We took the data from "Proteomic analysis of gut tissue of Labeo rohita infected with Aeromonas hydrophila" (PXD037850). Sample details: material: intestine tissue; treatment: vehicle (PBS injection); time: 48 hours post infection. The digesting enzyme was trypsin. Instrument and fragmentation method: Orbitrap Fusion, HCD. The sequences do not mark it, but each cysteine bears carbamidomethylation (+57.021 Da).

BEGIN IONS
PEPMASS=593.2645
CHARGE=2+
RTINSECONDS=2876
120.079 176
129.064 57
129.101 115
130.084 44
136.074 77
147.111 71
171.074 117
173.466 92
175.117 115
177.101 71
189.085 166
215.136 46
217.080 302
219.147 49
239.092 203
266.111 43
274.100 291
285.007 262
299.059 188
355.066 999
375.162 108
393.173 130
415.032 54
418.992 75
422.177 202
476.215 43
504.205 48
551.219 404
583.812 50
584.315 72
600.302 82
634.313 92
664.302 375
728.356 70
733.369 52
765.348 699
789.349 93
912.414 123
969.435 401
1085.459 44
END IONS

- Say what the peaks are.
  175.12 -> y1 +R; 422.18 -> y3 +SC; 551.22 -> y4 +E; 664.30 -> y5 +I; 765.35 -> y6 +T; 912.41 -> y7 +F; 969.44 -> y8 +G; 217.08 -> b2 +TD; 274.10 -> b3 +G; 476.22 -> y8-18^2; 504.21 -> b5-18; 189.09 -> a2; 215.14 -> internal TI; 120.08 -> F immonium

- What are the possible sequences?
  TDGFTIESCR
Estimated confidence: 99%

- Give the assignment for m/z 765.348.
  The annotation at m/z 765.348 is y6, which stands for the last 6 residues (TIESCR), charge 1+.

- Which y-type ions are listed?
  y1, y3, y4, y5, y6, y7 and y8.

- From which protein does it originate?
  Synaptosomal-associated protein (ROHU_011900, A0A498LHL4), residues 82 to 91; number of other genes with the same peptide: 1.